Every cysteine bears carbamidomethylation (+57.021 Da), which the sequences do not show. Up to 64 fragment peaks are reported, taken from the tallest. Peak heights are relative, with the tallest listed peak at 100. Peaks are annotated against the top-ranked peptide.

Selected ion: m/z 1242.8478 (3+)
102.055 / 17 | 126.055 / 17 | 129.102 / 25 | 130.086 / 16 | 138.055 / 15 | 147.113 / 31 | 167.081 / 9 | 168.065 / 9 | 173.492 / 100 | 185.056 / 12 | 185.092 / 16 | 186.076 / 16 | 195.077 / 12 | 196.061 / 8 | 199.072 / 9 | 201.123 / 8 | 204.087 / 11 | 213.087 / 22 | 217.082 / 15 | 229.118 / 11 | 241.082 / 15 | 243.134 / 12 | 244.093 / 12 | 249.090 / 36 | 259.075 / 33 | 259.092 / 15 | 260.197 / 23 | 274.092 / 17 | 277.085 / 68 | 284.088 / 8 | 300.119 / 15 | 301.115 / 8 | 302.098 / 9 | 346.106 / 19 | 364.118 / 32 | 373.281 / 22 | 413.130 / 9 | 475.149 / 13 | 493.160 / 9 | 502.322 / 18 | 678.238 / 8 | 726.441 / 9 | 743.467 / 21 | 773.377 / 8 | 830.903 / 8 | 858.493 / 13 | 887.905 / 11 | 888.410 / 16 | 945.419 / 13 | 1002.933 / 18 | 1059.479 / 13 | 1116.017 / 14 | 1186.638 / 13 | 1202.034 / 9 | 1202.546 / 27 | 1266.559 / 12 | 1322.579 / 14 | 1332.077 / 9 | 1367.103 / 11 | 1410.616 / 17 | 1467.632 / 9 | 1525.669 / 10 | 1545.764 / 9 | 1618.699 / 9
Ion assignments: 102.06 = imm(E), 129.10 = y1-H2O, 130.09 = y1-NH3, 147.11 = y1, 199.07 = internal ES-H2O, 201.12 = internal DL-CO, 213.09 = b2-CH4SO, 217.08 = internal ES, 229.12 = internal DL, 241.08 = internal EE-H2O, 243.13 = internal LE, 244.09 = internal NE, 249.09 = a2, 259.08 = b2-H2O, 259.09 = internal EE, 260.20 = y2, 277.09 = b2, 300.12 = b3-CH4SO, 301.12 = internal GGAD, 302.10 = internal ADD, 346.11 = b3-H2O, 364.12 = b3, 373.28 = y3, 475.15 = b4-H2O, 493.16 = b4, 502.32 = y4, 678.24 = b7, 726.44 = y6-NH3, 743.47 = y6, 858.49 = y7, 887.91 = y15++, 888.41 = y15++ isotope, 945.42 = y16++, 1002.93 = y17++, 1059.48 = y18++, 1116.02 = y19++, 1186.64 = y10, 1202.03 = y21++, 1266.56 = y22++, 1322.58 = y23-NH3++, 1467.63 = y26++
Best candidate: M(ox)ESEGGADDSAEEGDLLDDDDNEDRGDDQLELIK
Posterior probability: 99%
Not ruled out: none
Modifications: oxidation on M1
Chemical formula: C146H228N40O72S
Error: +2.3 ppm
Measured neutral mass: 3725.522 Da
Order not fixed by the main ion series: M1-E2, G5-A7, D9-E12, G14-D15, D20-D24, R25-D27, Q29-L30

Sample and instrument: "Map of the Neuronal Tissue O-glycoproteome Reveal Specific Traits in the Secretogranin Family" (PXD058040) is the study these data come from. Sample from Homo sapiens. Recorded for this sample: strain: SH-SY5Y; material: conditioned culture medium (secretome); genotype: wild type; medium: serum-free RPMI. The proteins were cleaved with trypsin. MS2 spectra: HCD, acquired on Orbitrap Fusion.